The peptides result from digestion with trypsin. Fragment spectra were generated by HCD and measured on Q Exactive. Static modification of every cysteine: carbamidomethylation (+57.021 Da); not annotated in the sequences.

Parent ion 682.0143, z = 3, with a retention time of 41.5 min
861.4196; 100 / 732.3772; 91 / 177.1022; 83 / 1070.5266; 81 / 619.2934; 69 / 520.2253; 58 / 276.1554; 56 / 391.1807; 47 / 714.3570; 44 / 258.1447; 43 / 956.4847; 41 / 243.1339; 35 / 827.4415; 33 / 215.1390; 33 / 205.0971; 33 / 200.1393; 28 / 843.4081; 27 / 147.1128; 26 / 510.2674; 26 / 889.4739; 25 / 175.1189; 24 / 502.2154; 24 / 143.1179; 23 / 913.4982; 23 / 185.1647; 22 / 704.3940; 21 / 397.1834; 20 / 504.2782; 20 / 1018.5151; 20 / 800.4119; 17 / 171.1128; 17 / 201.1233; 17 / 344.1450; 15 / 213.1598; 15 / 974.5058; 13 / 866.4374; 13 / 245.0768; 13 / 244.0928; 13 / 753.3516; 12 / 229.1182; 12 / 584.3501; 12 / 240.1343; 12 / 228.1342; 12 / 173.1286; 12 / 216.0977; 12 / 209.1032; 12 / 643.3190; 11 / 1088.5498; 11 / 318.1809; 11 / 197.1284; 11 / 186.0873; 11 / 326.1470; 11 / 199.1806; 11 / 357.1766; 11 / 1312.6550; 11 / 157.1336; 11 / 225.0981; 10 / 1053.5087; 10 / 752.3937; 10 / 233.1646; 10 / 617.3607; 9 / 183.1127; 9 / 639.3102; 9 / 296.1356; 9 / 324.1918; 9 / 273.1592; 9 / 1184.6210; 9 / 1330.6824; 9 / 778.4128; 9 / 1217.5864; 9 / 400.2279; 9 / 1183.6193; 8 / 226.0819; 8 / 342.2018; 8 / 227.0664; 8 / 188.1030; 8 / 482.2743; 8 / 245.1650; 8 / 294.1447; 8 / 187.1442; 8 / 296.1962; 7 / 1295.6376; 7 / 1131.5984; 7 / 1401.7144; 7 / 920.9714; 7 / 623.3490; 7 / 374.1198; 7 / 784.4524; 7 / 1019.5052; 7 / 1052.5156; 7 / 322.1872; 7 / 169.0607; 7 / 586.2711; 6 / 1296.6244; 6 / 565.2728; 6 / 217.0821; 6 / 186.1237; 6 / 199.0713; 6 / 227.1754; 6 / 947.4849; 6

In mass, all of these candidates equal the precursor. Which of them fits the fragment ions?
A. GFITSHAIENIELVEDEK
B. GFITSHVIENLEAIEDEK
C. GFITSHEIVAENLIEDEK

A, that is, GFITSHAIENIELVEDEK. Matched fragment ions of the b and y series: 21 for A, 9 for B and 9 for C.

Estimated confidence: 99%
Annotation:
| m/z | ion |
|---|---|
| 147.1128 | y1 |
| 177.1022 | a2 |
| 185.1647 | LV-CO internal |
| 187.1442 | IT-CO internal |
| 197.1284 | IT-H2O internal |
| 200.1393 | NI-CO internal |
| 201.1233 | VE-CO internal |
| 205.0971 | b2 |
| 209.1032 | HA internal |
| 213.1598 | LV internal |
| 215.1390 | IT internal |
| 216.0977 | EN-CO internal |
| 217.0821 | ED-CO internal |
| 225.0981 | SH internal |
| 226.0819 | EN-H2O internal |
| 227.0664 | ED-H2O internal |
| 228.1342 | NI internal |
| 229.1182 | VE internal |
| 243.1339 | IE internal |
| 244.0928 | EN internal |
| 245.0768 | ED internal |
| 258.1447 | y2-H2O |
| 276.1554 | y2 |
| 296.1356 | SHA internal |
| 318.1809 | b3 |
| 322.1872 | HAI internal |
| 324.1918 | ELV-H2O internal |
| 326.1470 | TSH internal |
| 342.2018 | ELV internal |
| 344.1450 | VED internal |
| 357.1766 | IEN internal |
| 374.1198 | EDE internal |
| 391.1807 | y3 |
| 397.1834 | TSHA internal |
| 502.2154 | y4-H2O |
| 520.2253 | y4 |
| 619.2934 | y5 |
| 643.3190 | b6 |
| 714.3570 | b7 |
| 732.3772 | y6 |
| 827.4415 | b8 |
| 843.4081 | y7-H2O |
| 861.4196 | y7 |
| 956.4847 | b9 |
| 974.5058 | y8 |
| 1052.5156 | b10-H2O |
| 1053.5087 | b10-NH3 |
| 1070.5266 | b10 |
| 1088.5498 | y9 |
| 1183.6193 | b11 |
| 1184.6210 | b11 M+1 |
| 1217.5864 | y10 |
| 1295.6376 | b12-NH3 |
| 1312.6550 | b12 |
| 1330.6824 | y11 |
| 1401.7144 | y12 |